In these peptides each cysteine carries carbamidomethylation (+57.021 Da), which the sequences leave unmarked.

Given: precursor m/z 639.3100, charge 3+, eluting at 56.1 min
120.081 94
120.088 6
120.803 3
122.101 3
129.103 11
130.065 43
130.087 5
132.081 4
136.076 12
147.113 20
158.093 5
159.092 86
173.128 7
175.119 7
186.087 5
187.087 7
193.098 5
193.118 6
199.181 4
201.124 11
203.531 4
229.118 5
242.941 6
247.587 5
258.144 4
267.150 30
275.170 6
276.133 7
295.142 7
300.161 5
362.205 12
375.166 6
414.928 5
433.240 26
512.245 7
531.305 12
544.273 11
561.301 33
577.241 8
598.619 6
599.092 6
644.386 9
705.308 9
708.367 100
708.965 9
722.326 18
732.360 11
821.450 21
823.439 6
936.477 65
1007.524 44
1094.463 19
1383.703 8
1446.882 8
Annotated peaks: 120.081: immonium F | 129.103: y1-H2O | 130.087: y1-NH3 | 147.113: y1 | 158.093: int. NA-CO | 159.092: immonium W | 186.087: int. NA | 201.124: y2-NH3 | 229.118: int. DI | 258.144: y3-NH3 | 267.150: a2 | 275.170: y3 | 276.133: int. FQ | 295.142: b2 | 362.205: y4 | 433.240: y5 | 544.273: y6-NH3 | 561.301: y6 | 577.241: b5-NH3 | 705.308: b6-NH3 | 708.367: y7 | 722.326: b6 | 821.450: y8 | 936.477: y9 | 1007.524: y10 | 1094.463: b9
Peptide matches:
1. FFNANQWADIFQASGAK with an M+1 precursor	90%
Modifications: none
Elemental formula: C89H123N23O25
Intensity explained: 75%
Bond coverage: 11 of 16
Protein: Plasma alpha-L-fucosidase (FUCA2, Q9BTY2)
Protein positions: 111-127
Protein's organism: Homo sapiens
Measured neutral mass: 1914.908 Da (M+1 peak)

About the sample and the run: Taxonomy: Homo sapiens. Digestion: trypsin. For these spectra the fragmentation method was HCD.